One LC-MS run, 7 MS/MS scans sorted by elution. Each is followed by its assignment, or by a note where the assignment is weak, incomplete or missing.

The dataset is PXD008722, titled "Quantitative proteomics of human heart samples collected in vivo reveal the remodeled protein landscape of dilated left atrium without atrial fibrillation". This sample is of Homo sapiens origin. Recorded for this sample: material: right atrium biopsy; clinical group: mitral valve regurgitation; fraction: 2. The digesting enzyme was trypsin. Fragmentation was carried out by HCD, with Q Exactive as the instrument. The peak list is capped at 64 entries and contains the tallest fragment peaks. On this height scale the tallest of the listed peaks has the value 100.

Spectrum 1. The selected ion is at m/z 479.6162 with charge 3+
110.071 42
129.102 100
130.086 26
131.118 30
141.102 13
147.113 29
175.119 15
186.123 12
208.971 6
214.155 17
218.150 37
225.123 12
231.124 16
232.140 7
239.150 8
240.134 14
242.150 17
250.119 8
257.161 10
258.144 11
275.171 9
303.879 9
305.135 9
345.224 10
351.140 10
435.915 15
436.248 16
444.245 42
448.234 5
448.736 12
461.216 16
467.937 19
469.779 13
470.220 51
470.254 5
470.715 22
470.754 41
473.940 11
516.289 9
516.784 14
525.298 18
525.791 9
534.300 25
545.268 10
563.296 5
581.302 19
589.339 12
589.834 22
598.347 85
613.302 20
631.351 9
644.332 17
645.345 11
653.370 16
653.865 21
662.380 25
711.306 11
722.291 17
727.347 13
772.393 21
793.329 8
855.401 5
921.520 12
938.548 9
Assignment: no confident match

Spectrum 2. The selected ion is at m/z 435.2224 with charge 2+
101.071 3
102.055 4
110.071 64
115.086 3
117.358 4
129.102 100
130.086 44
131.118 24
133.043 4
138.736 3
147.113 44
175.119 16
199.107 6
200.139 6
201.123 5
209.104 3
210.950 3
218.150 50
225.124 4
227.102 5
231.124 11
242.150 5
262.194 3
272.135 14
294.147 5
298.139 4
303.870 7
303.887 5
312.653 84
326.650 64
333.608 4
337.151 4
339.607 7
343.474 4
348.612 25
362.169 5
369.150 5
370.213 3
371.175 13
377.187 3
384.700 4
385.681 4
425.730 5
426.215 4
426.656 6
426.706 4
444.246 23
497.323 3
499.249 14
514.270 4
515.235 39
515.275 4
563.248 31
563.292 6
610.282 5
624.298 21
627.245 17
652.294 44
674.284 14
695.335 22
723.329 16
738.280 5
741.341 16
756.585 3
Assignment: none found

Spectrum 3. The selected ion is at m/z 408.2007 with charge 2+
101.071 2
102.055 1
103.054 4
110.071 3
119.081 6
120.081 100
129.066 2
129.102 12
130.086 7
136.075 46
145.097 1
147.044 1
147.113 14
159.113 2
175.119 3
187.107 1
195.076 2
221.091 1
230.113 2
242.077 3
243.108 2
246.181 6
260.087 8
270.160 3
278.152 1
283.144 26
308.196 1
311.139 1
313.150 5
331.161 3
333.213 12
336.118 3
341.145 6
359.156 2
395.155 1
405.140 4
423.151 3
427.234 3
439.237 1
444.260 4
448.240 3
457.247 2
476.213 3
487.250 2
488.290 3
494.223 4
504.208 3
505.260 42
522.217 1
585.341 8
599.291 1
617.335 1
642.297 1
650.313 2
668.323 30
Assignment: not identified

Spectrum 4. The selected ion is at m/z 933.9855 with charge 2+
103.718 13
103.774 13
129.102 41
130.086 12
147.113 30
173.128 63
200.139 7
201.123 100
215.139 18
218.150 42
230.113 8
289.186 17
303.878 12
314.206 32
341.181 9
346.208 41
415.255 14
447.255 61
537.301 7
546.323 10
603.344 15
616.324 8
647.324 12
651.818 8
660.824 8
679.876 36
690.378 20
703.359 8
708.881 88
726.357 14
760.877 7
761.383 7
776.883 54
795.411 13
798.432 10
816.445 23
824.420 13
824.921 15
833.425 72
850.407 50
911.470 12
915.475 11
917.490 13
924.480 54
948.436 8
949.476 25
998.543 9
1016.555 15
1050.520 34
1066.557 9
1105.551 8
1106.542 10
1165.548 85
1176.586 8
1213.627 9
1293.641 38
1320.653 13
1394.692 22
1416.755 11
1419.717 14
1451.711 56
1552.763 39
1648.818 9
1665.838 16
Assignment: none found

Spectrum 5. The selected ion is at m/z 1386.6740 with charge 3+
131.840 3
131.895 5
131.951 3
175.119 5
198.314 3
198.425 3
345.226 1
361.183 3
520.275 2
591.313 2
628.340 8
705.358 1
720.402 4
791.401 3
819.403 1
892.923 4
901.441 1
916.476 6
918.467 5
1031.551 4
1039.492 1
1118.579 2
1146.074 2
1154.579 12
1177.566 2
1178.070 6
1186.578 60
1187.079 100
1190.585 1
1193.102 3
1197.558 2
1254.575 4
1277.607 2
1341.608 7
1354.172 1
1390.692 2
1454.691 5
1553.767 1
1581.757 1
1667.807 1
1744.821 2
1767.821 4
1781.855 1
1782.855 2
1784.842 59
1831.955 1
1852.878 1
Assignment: unidentified

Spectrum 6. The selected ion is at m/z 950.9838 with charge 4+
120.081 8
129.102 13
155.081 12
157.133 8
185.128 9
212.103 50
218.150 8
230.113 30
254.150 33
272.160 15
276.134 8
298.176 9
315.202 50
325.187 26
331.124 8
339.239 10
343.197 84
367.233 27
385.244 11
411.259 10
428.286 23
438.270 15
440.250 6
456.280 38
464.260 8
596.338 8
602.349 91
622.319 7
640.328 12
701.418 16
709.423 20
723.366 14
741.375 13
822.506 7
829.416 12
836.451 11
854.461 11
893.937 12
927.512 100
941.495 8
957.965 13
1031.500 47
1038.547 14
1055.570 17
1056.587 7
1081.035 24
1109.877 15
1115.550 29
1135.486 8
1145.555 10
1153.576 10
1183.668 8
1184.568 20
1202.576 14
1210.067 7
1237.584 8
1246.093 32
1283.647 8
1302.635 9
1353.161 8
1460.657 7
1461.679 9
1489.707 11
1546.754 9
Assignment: unidentified

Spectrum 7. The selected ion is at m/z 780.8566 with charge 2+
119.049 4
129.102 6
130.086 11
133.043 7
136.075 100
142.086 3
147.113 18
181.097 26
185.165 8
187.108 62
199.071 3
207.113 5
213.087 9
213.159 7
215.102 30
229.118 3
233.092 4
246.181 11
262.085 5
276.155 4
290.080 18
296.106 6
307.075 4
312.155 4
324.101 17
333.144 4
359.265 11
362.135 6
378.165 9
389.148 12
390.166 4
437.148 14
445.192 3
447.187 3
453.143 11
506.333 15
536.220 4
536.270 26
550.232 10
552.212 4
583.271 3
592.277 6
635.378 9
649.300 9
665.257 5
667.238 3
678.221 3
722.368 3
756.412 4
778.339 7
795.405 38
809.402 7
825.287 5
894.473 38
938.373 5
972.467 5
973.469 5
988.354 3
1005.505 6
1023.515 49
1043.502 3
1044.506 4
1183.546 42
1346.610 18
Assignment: unidentified